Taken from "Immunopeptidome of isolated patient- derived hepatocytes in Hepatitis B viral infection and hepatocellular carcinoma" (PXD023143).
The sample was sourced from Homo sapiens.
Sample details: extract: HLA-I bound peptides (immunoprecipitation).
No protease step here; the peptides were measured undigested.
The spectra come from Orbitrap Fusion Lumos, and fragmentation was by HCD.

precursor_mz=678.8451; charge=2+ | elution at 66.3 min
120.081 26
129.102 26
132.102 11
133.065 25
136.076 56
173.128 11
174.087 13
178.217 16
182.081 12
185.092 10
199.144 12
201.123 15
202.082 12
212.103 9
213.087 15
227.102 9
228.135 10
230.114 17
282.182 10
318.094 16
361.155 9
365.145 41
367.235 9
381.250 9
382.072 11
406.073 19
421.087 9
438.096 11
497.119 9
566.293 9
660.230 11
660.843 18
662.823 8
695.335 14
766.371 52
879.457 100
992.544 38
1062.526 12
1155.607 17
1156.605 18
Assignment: NSYLLAERDLY (secure)
Modified residues: none
Formula: C61H93N15O20
Calculated monoisotopic mass: 1355.6721 Da
Bonds covered: 8 of 10
Species: Homo sapiens
Precursor neutral mass: 1355.676 Da
Order taken from the database: N1-S2, R8-D9
Assigned peaks: y7 879.457 | imm Y 136.076 | y6 766.371 | b3 365.145 | y8 992.544 | y9 iso1 1156.605 | y9 1155.607 | y5 695.335 | a2 174.087 | b2 202.082 | y1 182.081 | b9 1062.526 | y4 566.293